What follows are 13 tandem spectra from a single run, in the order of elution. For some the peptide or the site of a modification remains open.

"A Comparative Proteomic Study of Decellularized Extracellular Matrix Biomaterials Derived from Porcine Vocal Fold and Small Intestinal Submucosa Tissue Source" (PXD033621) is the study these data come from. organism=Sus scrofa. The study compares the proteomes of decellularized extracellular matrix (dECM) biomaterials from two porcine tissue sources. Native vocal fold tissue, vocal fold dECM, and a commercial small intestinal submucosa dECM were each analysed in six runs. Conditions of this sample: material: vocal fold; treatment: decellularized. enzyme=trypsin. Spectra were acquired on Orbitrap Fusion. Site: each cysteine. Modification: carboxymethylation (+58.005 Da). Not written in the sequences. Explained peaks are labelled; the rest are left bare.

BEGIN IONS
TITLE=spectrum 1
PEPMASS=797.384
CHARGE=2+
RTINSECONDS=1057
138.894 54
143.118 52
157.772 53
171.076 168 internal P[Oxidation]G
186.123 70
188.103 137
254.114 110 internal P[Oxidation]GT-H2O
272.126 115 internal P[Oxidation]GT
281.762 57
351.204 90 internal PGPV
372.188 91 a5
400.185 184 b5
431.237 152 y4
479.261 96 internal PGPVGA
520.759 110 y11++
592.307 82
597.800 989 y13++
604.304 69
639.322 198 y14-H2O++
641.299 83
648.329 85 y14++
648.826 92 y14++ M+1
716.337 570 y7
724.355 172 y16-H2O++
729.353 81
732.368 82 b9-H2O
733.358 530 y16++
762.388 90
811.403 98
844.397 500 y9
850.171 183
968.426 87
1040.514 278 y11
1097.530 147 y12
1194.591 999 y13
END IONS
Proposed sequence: GAP[Oxidation]GTPGPVGAP[Oxidation]GDAGQR
Confidence in the match: tentative

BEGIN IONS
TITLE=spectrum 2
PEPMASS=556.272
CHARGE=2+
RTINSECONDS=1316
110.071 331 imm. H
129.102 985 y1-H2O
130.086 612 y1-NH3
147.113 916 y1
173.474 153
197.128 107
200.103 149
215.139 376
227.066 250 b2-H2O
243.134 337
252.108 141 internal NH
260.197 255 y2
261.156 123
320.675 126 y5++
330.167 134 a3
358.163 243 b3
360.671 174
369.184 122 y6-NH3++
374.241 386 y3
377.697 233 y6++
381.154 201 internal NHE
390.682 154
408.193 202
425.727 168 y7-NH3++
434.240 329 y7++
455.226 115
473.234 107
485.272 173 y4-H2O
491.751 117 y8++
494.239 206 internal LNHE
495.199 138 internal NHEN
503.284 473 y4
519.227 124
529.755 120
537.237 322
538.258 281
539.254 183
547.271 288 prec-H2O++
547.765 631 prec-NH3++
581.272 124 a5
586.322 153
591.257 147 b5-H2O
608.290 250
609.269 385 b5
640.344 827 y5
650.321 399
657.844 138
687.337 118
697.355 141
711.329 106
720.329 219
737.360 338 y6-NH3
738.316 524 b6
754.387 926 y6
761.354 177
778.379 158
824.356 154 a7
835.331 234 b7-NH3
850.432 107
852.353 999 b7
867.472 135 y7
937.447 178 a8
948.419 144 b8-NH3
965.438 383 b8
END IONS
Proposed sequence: [Formyl]-TDLNHENLK
Confidence in the match: good

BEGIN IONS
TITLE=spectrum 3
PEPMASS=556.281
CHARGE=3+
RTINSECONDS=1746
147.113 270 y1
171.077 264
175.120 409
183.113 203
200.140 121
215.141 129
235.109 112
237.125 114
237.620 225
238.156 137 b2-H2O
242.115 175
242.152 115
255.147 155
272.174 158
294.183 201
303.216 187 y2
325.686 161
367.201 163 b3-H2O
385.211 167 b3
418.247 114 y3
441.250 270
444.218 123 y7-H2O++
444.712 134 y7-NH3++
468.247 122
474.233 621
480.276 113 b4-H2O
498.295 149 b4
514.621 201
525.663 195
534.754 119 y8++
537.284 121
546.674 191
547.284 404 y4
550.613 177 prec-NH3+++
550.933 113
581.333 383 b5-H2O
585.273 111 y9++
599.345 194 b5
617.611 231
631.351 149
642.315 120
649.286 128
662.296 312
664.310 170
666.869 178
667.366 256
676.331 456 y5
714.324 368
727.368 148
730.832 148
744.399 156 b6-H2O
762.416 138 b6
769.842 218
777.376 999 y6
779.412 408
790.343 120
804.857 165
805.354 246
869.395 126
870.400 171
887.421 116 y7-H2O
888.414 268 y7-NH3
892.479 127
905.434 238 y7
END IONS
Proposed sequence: [Formyl]-VKELTYQTEEDRK
Confidence in the match: good

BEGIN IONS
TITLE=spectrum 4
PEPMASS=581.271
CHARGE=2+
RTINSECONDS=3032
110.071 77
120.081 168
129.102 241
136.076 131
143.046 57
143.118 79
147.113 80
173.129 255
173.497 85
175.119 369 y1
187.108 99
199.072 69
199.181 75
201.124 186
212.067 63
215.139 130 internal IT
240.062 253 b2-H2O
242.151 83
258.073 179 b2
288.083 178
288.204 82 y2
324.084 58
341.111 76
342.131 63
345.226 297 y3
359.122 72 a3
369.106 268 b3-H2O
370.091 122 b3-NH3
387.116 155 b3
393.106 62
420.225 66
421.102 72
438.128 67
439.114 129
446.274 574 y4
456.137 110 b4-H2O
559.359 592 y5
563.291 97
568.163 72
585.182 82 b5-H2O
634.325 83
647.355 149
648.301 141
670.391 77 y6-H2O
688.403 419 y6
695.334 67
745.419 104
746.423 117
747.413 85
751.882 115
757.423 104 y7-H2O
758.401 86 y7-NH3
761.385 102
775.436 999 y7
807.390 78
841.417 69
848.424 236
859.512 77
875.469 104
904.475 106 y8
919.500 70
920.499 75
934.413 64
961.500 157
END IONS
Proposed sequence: [Formyl]-DNESEITGIR
Confidence in the match: good

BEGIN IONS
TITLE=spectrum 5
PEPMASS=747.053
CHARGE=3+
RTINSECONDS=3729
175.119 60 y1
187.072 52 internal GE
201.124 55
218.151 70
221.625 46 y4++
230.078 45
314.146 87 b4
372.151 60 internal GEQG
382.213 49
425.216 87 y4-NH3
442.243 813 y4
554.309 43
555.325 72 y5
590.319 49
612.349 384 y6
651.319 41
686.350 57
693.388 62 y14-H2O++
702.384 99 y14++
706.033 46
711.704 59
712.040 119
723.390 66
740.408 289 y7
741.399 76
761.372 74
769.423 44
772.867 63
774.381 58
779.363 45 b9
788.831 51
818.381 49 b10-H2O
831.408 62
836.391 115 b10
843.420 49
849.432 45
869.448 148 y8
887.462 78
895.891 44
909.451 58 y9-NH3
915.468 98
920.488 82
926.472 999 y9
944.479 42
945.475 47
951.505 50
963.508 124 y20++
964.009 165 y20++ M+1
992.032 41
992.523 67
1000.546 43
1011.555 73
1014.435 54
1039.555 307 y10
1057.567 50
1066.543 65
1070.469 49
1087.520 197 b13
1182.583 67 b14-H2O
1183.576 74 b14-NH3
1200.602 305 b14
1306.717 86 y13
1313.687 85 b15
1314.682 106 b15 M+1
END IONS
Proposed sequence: GAQGPP[Oxidation]GPTGPPGLIGEQGIP[Oxidation]GPR
Confidence in the match: tentative

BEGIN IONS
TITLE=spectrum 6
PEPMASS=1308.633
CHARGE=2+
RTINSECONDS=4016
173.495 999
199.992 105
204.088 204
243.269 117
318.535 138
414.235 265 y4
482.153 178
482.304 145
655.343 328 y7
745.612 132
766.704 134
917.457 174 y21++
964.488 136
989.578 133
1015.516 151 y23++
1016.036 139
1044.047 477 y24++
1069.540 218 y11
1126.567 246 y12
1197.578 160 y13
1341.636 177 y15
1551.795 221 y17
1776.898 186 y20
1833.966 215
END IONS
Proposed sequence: GNDGSVGPVGPAGPIGSAGPP[Oxidation]GFP[Oxidation]GAP[Oxidation]GPK
Confidence in the match: speculative

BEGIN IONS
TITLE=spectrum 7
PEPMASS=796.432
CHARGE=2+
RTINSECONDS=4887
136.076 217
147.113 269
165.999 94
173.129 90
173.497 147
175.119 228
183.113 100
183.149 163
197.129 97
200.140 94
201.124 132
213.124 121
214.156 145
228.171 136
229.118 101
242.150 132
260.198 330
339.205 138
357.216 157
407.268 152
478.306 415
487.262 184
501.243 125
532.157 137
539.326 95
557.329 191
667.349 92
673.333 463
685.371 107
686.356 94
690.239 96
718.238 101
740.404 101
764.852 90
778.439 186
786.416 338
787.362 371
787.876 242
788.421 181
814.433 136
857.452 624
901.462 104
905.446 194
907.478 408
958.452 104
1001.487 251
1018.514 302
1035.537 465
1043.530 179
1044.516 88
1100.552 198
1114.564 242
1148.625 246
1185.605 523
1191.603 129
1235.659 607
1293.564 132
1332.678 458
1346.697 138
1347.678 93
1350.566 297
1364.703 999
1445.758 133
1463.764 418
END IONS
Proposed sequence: no reliable match

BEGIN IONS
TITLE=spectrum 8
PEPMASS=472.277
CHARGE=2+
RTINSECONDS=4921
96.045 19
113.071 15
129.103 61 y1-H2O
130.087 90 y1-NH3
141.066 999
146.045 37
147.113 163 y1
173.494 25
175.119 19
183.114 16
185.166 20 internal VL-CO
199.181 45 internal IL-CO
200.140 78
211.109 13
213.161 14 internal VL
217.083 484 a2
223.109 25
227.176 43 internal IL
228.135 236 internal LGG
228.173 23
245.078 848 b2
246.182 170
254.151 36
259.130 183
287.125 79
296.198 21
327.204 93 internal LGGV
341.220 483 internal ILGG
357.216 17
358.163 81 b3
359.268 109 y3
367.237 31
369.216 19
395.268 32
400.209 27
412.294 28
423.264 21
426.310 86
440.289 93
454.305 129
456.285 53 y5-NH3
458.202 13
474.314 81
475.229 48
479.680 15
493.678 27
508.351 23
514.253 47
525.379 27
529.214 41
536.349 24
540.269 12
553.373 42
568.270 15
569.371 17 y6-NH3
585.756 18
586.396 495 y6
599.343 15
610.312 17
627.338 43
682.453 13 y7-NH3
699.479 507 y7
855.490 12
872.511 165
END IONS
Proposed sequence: [Formyl]-ESILGGVLK
Confidence in the match: tentative
Other contenders: ES[Formyl]ILGGVLK [speculative]; [Formyl]-ESILGGLVK [speculative]

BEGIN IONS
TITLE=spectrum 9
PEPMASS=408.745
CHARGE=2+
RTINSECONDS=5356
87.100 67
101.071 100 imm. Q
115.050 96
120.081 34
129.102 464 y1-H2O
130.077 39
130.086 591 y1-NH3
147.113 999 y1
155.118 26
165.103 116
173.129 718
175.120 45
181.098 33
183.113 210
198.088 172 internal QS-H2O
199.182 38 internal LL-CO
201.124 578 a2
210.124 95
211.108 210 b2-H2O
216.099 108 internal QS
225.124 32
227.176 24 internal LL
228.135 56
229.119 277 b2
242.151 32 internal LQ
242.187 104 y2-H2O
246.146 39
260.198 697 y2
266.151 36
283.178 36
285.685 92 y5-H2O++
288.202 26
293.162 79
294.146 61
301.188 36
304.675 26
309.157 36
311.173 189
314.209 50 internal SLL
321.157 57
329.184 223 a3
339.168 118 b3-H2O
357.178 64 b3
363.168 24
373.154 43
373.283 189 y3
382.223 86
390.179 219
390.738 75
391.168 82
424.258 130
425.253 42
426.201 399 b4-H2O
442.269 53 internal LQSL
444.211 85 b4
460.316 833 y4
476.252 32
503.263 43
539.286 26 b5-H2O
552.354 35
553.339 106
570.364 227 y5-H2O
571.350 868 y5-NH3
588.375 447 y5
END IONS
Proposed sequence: [Formyl]-SLQSLLK
Confidence in the match: fair
Other contenders: S[Formyl]LQSLLK [speculative]
Localization is not certain.

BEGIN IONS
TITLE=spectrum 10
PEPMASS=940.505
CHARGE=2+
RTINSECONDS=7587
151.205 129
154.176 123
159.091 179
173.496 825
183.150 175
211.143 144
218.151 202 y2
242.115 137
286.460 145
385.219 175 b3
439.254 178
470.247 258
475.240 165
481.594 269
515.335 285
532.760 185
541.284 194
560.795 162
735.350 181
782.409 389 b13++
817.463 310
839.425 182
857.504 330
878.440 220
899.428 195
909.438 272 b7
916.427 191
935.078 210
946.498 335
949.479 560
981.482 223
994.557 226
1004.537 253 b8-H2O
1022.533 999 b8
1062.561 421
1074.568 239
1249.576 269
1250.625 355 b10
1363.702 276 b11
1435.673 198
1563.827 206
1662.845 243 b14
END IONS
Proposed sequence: RIDFETFLPMLQ[Deamidated]AVAK
Confidence in the match: tentative
Other contenders: RIDFETFLPMLQAVAK via the M+1 peak [speculative]
Deamidation and a 13C precursor both add about 1 Da.

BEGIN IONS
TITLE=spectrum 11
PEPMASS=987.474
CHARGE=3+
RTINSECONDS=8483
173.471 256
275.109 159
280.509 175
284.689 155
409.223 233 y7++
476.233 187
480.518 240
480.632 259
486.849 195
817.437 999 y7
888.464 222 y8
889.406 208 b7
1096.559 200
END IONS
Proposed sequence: M[Oxidation]QSLVQWGLDSYEYLQNAPPGFFPR via the M+1 peak
Confidence in the match: tentative
Other contenders: MQSLVQW[Oxidation]GLDSYEYLQNAPPGFFPR via the M+1 peak [speculative]
Localization is not certain.

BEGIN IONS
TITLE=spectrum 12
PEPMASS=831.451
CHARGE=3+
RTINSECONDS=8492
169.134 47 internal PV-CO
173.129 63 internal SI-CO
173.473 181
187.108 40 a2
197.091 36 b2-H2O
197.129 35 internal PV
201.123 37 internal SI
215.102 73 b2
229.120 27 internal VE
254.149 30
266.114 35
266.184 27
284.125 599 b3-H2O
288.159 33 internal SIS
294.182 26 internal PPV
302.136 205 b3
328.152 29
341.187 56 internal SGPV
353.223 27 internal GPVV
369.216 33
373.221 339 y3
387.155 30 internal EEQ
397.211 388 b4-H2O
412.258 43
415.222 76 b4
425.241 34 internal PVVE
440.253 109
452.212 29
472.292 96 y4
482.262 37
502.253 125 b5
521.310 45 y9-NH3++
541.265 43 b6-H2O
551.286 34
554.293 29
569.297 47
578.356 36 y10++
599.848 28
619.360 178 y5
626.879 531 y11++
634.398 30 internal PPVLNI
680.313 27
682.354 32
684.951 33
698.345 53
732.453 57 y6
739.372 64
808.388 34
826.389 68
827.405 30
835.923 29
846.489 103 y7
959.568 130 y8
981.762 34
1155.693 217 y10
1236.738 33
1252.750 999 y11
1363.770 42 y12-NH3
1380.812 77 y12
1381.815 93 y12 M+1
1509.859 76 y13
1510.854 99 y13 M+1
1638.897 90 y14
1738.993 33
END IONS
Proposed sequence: [Formyl]-SVSISGPVVEEQPPVLNIFVPTR
Confidence in the match: good

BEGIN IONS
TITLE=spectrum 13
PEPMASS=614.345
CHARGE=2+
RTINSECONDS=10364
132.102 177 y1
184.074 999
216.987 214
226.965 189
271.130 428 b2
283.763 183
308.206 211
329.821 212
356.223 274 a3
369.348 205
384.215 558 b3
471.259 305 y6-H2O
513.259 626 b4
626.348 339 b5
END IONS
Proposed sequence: [Formyl]-ELIEIISGAAAL
Confidence in the match: tentative